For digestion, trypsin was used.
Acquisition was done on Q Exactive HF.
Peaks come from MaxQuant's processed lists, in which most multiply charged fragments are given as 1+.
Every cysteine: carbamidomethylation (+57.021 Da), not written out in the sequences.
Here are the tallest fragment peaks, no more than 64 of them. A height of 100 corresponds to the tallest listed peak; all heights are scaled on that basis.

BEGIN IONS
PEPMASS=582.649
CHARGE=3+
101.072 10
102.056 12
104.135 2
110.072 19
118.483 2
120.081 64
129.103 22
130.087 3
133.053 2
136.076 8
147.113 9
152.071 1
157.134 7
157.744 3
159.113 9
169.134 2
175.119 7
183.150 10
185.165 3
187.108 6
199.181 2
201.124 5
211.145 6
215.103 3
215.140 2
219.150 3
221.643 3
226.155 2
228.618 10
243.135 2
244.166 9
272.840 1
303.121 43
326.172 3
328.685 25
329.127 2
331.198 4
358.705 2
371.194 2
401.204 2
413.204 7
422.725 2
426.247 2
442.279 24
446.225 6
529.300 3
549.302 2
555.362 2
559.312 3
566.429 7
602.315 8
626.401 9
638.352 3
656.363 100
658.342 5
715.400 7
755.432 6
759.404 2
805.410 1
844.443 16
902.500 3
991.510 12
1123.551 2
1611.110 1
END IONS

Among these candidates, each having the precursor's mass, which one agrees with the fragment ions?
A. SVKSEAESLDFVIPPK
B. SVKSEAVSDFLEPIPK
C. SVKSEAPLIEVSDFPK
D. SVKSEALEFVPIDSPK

SVKSEALEFVPIDSPK, option D.

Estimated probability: 0.99
Assignments:
E immonium	102.06
F immonium	120.08
y1-H2O	129.10
y1-NH3	130.09
y1	147.11
a2	159.11
internal PI-CO	183.15
b2	187.11
internal PI	211.15
y4-NH3 2+	215.10
internal LE-CO	215.14
y2-H2O	226.16
internal LE	243.14
y2	244.17
internal PID	326.17
y6 2+	328.69
y3	331.20
internal SEAL	401.20
internal PIDS	413.20
b8 2+	422.73
y4	446.23
y5	559.31
b6	602.32
y6-H2O	638.35
y6	656.36
b7	715.40
y7	755.43
b8	844.44
y8	902.50
b9	991.51